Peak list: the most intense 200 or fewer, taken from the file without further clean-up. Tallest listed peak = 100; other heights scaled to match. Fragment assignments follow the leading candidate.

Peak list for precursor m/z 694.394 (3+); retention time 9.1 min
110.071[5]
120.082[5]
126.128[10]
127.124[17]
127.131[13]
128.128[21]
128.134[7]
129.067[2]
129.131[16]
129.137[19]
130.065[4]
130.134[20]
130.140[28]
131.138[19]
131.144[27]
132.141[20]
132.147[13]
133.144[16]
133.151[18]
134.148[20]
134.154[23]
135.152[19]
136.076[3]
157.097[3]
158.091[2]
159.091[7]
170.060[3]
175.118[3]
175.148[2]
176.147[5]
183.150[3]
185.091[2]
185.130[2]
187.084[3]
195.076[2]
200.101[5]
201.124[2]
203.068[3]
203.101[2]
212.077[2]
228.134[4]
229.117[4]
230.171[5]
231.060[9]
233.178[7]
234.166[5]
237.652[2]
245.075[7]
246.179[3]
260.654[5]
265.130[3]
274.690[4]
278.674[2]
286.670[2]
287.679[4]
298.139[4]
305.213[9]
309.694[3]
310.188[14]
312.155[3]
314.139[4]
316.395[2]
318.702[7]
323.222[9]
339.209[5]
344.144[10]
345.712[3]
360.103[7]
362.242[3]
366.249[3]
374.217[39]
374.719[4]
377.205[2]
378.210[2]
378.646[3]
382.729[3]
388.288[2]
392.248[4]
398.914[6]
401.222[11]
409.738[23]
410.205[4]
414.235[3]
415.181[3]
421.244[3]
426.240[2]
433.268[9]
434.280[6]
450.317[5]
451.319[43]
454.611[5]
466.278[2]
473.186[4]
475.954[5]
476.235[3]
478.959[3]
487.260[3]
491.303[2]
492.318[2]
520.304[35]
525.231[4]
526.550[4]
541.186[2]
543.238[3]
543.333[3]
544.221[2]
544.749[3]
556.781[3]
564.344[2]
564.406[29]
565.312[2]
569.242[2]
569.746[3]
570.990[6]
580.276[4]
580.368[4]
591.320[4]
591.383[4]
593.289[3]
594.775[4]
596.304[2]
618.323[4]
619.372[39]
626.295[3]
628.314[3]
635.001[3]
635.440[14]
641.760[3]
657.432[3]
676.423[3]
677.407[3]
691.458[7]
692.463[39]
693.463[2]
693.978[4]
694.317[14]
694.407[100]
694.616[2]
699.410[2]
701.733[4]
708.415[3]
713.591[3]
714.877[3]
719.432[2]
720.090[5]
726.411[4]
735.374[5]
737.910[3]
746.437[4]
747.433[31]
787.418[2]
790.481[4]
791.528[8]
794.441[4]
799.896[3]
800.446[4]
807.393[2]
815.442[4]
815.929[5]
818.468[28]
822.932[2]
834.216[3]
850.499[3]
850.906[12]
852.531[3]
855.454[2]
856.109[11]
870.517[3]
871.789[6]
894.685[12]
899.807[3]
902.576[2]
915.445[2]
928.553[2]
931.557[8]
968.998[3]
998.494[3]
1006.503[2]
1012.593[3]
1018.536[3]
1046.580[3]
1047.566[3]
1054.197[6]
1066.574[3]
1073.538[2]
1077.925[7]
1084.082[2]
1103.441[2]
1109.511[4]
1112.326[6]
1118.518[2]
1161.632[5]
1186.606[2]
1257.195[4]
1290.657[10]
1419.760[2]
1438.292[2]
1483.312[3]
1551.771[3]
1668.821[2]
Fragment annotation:
y1 +K[+304.2071] 451.319
y2 +L 564.406
y3 +A 635.440
y4 +G 692.463
y5 +V 791.528
b1 +[+304.2071]-S 392.248
b2 +Q 520.304
b3 +V 619.372
b4 +Q 747.433
b5 +A 818.468
b6 +L 931.557
b7 +D 1046.580
b9 +DE 1290.657
a3 591.383
a4 719.432
internal-VGA 228.134
internal-LDD 344.144
internal-DDE 360.103
internal-ALDD 415.181
internal-LDDE 473.186
intact tag 305.213
reporter ion 126.128
reporter ion 127.124
reporter ion 127.131
reporter ion 128.128
reporter ion 128.134
reporter ion 129.131
reporter ion 129.137
reporter ion 130.134
reporter ion 130.140
reporter ion 131.138
reporter ion 131.144
reporter ion 132.141
reporter ion 132.147
reporter ion 133.144
reporter ion 133.151
reporter ion 134.148
reporter ion 134.154
reporter ion 135.152
y4 13C 693.463
Best match: [+304.2071]-SQVQALDDEVGALK[+304.2071] (0.99)
PTMs: a TMTpro tag on the N-terminus and a TMTpro tag on K14; Bonds covered: 12 of 13; Protein: Multimerin-2 (MMRN2, Q9H8L6); Position in protein: 566-579; Neutral mass: 2080.160 Da

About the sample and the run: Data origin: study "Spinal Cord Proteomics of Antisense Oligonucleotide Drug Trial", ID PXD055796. This sample is of Homo sapiens origin. Recorded for this sample: run type: fraction series; material: spinal cord tissue; extract: high-pH reversed-phase peptide fraction; fraction: 62. Proteolysis was carried out with trypsin. Precursors were fragmented using HCD; instrument: Orbitrap Astral.